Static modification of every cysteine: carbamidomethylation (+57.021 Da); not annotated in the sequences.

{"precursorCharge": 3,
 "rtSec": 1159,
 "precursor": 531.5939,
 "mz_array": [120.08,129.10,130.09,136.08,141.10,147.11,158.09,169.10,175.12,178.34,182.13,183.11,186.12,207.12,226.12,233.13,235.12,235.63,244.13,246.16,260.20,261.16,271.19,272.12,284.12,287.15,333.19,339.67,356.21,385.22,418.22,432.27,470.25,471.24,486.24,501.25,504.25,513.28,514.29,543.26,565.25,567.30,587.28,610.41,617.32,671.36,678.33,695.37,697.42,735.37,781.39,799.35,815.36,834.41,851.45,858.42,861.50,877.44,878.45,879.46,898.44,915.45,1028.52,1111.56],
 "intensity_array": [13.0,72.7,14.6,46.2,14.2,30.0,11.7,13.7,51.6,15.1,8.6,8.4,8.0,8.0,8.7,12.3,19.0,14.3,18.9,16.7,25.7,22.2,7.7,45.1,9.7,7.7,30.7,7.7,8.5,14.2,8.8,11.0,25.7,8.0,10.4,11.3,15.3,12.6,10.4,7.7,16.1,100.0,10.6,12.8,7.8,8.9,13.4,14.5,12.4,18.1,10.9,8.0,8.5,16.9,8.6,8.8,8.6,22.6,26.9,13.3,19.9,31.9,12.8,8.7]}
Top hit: KGTMM(ox)IGYQPHGTR (0.75); KGTM(ox)MIGYQPHGTR (0.25)
Too few site-determining ions to place the modification firmly.
Organism: Mus musculus; Neutral mass: 1591.760 Da
Matched peaks, taking the likeliest candidate:
imm(Y): 136.08
y1-NH3: 158.09
b2-NH3: 169.10
y1: 175.12
b2: 186.12
y4^2+: 235.63
y3: 333.19
b6^2+: 339.67
b4: 418.22
y4: 470.25
b5-CH4SO: 501.25
b5: 565.25
y5: 567.30
b6: 678.33
y6: 695.37
b8-CH4SO: 834.41
y7: 858.42
y8: 915.45
y9: 1028.52
y10-CH4SO: 1111.56

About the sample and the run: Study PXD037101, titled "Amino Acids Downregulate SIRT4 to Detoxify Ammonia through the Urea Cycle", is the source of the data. The sample comes from Mus musculus. Conditions of this sample: material: liver; extract: carbamyl-lysine peptide immunoenrichment. The proteins had been digested by trypsin. The spectra come from Orbitrap Fusion Lumos, and fragmentation was by HCD.